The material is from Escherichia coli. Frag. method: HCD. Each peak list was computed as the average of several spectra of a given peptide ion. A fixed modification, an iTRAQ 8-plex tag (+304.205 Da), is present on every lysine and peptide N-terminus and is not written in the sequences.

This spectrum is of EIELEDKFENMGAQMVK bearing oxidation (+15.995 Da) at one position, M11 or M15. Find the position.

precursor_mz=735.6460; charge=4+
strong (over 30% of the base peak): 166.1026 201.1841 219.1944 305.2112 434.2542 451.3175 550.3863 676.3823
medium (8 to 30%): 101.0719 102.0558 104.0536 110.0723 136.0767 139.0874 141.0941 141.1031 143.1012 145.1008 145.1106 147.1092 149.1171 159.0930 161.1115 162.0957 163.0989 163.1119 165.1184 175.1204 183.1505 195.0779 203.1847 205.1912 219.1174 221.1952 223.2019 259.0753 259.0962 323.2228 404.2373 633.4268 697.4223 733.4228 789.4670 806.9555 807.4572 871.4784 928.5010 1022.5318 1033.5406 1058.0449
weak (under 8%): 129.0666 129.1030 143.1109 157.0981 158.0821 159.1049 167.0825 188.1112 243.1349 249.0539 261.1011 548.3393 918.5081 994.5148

Position of the modification: M15. Written out: EIELEDKFENMGAQM[Oxidation]VK. y3 at 697.4223, b12++ at 1022.5318 and b13++ at 1058.0449 can be matched with the modification on M15, but not with it on M11.

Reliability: very strong, 98%
Identified fragments: 451.32 (y1 +K), 550.39 (y2 +V), 697.42 (y3 +M[Oxidation]), 434.25 (b1 +E), 676.38 (b3 +IE), 789.47 (b4 +L), 918.51 (b5 +E), 1033.54 (b6 +D), 733.42 (b7++ +K), 806.96 (b8++ +F), 871.48 (b9++ +E), 928.50 (b10++ +N), 1022.53 (b12++ +MG), 1058.04 (b13++ +A), 633.43 (y3-CH4SO), 101.07 (Q immonium), 102.06 (E immonium), 104.05 (M immonium), 305.21 (tag ion), 807.46 (b8++ isotope)